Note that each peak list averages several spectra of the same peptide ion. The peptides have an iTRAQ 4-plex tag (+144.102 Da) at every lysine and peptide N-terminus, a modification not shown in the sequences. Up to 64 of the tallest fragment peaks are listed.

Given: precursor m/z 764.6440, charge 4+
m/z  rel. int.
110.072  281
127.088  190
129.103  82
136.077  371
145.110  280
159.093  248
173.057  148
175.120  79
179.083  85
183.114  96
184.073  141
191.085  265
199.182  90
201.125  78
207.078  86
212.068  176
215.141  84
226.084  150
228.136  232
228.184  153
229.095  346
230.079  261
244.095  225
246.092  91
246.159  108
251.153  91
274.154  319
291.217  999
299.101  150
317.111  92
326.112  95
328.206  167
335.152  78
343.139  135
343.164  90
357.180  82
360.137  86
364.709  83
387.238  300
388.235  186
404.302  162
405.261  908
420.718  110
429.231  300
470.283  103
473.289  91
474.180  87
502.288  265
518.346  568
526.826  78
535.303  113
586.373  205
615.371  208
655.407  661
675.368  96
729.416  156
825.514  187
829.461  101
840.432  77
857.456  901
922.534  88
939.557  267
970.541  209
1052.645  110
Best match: EININELLNDSMNNNMINGIHLNK
Assignment confidence: very likely
Chemical formula: C123[13C]6H215N37[15N]2O42S2 | Monoisotopic mass: 3054.5470 Da | Intensity explained: 68%
Fragment annotation:
291.217: y1
405.261: y2
857.456: b6
655.407: y4
518.346: y3
229.095: int(NN)
274.154: b1
387.238: b2
110.072: H immonium
145.110: tag ion
939.557: y7
230.079: int(ND)
228.136: int(IN)
244.095: int(NE)
970.541: b7
825.514: y6
388.235: y2-NH3
328.206: y4(2+)
299.101: int(NDS-H2O)
226.084: int(NE-H2O)
343.139: int(NNN)
1052.645: y8
246.159: a1
470.283: y7(2+)
829.461: a6
317.111: int(NDS)
246.092: int(MN)
251.153: int(IH)
473.289: a3
343.164: int(LND)
922.534: y7-NH3
474.180: int(MNNN)
360.137: int(MNN)
357.180: int(INE)
526.826: y8(2+)
840.432: b6-NH3

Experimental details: Sample from Plasmodium falciparum. Fragmentation by HCD.